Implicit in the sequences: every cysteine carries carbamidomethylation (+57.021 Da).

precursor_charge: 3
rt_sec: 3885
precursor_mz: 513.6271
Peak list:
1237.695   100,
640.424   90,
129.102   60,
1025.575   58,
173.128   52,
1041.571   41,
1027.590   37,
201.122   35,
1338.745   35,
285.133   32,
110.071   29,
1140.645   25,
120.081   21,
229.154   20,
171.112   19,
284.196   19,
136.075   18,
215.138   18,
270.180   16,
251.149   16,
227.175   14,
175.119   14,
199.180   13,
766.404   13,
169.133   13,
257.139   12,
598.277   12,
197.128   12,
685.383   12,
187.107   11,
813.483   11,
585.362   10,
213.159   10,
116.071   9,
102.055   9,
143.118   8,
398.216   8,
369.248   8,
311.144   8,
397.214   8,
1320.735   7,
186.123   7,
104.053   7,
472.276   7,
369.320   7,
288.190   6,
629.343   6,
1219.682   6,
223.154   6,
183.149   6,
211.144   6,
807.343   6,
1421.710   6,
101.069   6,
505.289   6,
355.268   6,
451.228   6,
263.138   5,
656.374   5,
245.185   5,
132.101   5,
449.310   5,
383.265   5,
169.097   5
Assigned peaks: 175.12 (y1 +R) | 640.42 (y5) | 1041.57 (y9) | 1140.65 (y10 +V) | 1237.70 (y11 +P) | 1338.75 (y12 +T) | 201.12 (b2 +SL) | 1219.68 (y11-18) | 1320.74 (y12-18) | 766.40 (b8-18) | 173.13 (a2) | 598.28 (int(PVAQSD)) | 101.07 (immonium Q)
Call: SLTPVAQSDPLVRR (prob. 90%)
Modifications: none; Theoretical neutral mass: 1537.8576 Da; Bonds covered: 6 of 13; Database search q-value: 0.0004; Source protein: Caprin-1 (Caprin1, Q60865)

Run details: Species of origin: Mus musculus. A protease was not used on the sample before the peptides were measured. MS/MS acquired on Q Exactive.